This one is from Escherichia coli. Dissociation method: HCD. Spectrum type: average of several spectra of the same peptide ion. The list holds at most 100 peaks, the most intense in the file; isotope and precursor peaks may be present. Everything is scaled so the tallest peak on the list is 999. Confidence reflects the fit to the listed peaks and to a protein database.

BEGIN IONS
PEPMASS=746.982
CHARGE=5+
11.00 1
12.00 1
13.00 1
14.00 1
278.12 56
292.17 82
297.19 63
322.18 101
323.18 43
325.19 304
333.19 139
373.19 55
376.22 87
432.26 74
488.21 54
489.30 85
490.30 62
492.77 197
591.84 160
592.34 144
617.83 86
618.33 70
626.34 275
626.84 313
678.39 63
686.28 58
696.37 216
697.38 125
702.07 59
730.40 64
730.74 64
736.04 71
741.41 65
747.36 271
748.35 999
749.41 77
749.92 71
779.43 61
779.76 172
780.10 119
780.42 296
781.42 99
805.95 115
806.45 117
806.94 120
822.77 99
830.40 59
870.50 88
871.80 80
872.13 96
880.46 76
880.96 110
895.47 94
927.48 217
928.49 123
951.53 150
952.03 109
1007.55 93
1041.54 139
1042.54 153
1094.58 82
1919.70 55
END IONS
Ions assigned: 492.77 (y8²⁺), 591.84 (y10²⁺), 749.41 (y13²⁺), 805.95 (y14²⁺), 951.53 (y16²⁺), 730.40 (y19³⁺), 779.43 (y20³⁺), 373.19 (b4), 592.34 (y10²⁺ iso1), 730.74 (y19³⁺ iso1), 749.92 (y13²⁺ iso1), 806.45 (y14²⁺ iso1), 806.94 (y14²⁺ iso2), 952.03 (y16²⁺ iso1)
Leading candidate: LAGMTGTADTEAFEFSSIYKLDTVVVPTNRPMIR
Reliability: low, 60%
Could also be: anything else, low, 40%